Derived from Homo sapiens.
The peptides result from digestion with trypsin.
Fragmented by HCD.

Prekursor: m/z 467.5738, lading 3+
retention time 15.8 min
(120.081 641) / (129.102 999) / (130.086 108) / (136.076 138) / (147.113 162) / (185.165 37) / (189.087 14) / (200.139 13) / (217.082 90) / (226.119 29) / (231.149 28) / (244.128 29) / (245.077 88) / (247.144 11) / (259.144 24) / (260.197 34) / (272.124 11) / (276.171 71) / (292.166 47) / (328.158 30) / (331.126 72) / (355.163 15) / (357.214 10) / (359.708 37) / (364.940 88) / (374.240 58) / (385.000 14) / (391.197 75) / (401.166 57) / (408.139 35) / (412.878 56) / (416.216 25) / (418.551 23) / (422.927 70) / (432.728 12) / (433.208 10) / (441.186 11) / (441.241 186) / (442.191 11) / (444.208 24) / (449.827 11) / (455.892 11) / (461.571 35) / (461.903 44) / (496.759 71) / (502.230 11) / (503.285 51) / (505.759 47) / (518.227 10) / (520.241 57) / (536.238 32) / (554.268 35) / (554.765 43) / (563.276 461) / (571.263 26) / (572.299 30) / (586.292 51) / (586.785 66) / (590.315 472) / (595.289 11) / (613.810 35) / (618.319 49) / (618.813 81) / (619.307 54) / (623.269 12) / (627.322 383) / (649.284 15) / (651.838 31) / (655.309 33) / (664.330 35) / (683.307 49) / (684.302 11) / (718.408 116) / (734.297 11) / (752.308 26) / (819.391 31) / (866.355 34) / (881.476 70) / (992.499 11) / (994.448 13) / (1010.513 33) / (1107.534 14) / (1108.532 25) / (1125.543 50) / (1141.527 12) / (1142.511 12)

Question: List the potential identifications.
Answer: FKDEYKSENIK, probability 99%

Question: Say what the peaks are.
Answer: y1-H2O (129.102); imm F (120.081); y5 (590.315); y9^2 (563.276); y10^2 (627.322); y7^2 (441.241); y1 (147.113); imm Y (136.076); y6 (718.408); y1-NH3 (130.086); int. SE (217.082); int. DE (245.077); y10-NH3^2 (618.813); b3 (391.197); int. SEN (331.126); b2 (276.171); y8-H2O^2 (496.759); y7 (881.476); y3 (374.240); b4 (520.241); y4 (503.285); y9 (1125.543); b5 (683.307); y10-H2O^2 (618.319); y8^2 (505.759); int. YK (292.166); p-NH3^3 (461.903); y9-NH3^2 (554.765); y6^2 (359.708); int. DEY (408.139); p-H2O^3 (461.571); y9-H2O^2 (554.268); y2 (260.197); y8 (1010.513); a5 (655.309); int. KDEY (536.238); y5-H2O (572.299); int. KD (244.128); b9^2 (571.263); b2-NH3 (259.144); int. SENI (444.208); y10^3 (418.551); y9-H2O (1107.534); int. SE-CO (189.087); y7-NH3^2 (432.728); b9 (1141.527); b4-H2O (502.230); y8-H2O (992.499); y3-NH3 (357.214)